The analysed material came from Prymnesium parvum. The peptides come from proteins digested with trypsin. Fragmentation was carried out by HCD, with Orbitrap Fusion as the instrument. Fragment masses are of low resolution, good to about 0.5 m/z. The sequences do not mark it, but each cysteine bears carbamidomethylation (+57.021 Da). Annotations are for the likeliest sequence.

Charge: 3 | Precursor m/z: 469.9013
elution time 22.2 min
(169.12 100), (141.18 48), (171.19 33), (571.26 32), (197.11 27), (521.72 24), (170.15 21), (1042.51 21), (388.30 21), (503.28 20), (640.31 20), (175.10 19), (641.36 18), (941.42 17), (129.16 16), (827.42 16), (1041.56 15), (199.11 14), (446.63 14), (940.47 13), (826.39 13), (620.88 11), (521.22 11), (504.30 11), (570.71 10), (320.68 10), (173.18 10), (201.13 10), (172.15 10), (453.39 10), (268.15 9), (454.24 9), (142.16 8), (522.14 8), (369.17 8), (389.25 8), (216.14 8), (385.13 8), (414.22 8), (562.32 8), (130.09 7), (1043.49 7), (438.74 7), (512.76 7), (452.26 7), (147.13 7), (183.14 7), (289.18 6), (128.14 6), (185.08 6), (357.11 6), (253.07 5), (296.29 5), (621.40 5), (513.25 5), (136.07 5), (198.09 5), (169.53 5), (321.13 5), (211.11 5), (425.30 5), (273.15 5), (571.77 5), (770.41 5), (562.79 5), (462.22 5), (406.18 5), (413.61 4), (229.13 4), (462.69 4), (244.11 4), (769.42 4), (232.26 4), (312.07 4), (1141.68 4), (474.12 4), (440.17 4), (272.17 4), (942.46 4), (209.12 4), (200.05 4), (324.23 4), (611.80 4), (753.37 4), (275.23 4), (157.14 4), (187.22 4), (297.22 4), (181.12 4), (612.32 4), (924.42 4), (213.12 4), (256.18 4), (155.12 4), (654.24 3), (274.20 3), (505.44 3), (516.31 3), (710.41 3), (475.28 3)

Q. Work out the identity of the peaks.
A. 175.10 [y1 +R]; 289.18 [y2 +N]; 388.30 [y3 +V]; 503.28 [y4 +D]; 640.31 [y5 +H]; 769.42 [y6 +E]; 826.39 [y7 +G]; 940.47 [y8 +N]; 1041.56 [y9 +T]; 521.72 [y9 2+]; 571.26 [y10 2+ +V]; 446.63 [y12 3+ +PV]; 169.12 [b2 +AP]; 268.15 [b3 +V]; 453.39 [b9 2+]; 157.14 [y1-H2O]; 272.17 [y2-NH3]; 621.40 [b7-H2O]; 141.18 [a2]; 389.25 [y3 M+1]

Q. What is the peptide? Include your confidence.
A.
* APVVTNGEHDVNR, firm

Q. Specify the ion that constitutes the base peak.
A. What appears at m/z 169.12 is b2, namely the first 2 residues (AP), charge 1+.

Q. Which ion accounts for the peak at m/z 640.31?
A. m/z 640.31: y5, the last 5 residues (HDVNR), charge 1+.

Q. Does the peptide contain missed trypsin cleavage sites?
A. There are none.